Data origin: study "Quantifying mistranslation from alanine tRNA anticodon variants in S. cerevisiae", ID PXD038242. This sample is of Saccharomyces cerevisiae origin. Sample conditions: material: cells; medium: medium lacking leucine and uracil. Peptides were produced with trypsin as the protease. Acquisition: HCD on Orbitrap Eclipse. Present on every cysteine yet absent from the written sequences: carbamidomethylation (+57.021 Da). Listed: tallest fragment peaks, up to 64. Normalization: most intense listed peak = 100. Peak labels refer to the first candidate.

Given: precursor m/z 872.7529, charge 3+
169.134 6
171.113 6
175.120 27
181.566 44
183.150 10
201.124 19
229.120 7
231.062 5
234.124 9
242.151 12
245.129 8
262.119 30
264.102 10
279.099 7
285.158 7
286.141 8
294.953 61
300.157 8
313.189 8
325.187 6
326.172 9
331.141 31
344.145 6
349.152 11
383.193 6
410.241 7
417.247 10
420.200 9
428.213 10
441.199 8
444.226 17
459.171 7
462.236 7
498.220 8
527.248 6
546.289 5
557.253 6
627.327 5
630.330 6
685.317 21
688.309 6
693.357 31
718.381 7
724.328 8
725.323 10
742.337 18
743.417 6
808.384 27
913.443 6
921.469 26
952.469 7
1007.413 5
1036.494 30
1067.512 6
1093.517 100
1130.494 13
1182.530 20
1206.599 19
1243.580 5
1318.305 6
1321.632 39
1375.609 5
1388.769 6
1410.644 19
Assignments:
ion	m/z
y1	175.120
y3	417.247
y4	546.289
y5	693.357
y6	808.384
y7	921.469
y8	1036.494
y9	1093.517
y10	1206.599
y11	1321.632
b2	242.151
b3	313.189
b4	428.213
b5	557.253
b6	685.317
b7	742.337
b8++	420.200
b9	952.469
b10	1067.512
b11	1182.530
b13	1410.644
b7-H2O	724.328
int(IG)	171.113
int(ID-CO)	201.124
int(ID)	229.120
int(DD)	231.062
int(DIG)	286.141
int(PID)	326.172
int(IDD)	344.145
int(GPID)	383.193
int(PIDD)	441.199
int(DDID)	459.171
Likeliest peptide: K(+42.01)AADEQGPIDDIDIGDLDFELER (prob. 0.75) or (+42.01)-KAADEQGPIDDIDIGDLDFELER (prob. 0.20)
The doubt is over which residue is modified.
Protein: Uncharacterized protein YGR237C (YGR237C, P50089)
Protein positions: 154-176
Organism: Saccharomyces cerevisiae
Observed mass: 2615.237 Da